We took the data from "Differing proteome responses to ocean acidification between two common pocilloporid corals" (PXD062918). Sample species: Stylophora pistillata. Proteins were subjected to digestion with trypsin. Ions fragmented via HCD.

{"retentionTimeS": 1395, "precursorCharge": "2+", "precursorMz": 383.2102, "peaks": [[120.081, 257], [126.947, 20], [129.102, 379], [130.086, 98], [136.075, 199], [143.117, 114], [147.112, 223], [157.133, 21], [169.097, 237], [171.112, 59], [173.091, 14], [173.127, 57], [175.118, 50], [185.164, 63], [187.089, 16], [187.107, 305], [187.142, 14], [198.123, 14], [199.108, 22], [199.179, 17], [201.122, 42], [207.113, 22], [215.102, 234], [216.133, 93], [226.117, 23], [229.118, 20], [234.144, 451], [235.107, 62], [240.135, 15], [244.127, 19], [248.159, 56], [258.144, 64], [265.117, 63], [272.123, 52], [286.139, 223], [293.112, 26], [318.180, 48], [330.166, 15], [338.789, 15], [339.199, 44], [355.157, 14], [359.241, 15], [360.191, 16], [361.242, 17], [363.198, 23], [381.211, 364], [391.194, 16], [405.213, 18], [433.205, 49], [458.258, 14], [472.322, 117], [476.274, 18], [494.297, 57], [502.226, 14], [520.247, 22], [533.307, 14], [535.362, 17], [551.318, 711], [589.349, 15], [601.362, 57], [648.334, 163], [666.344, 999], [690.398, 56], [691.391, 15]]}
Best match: VDGLFSK
Estimated confidence: 99%
Error: -1.3 ppm; Bonds covered: 6 of 6; Source protein: Peroxidasin-like (Pxdn, A0A2B4RV43); Residues: 578-584; Stretches of unproven order: none
Ions assigned: y1 at 147.112; y2 at 234.144; y3 at 381.211; y4 at 494.297; y5 at 551.318; y6 at 666.344; b2 at 215.102; b3 at 272.123; y1-H2O at 129.102; y1-NH3 at 130.086; y2-H2O at 216.133; y3-H2O at 363.198; y5-H2O at 533.307; y6-H2O at 648.334; a2 at 187.107; a3 at 244.127; int. GL-CO at 143.117; int. GL at 171.112; int. FS-CO at 207.113; int. FS at 235.107; int. DGL at 286.139; int. GLF at 318.180; int. GLFS at 405.213; int. DGLF at 433.205; immonium F at 120.081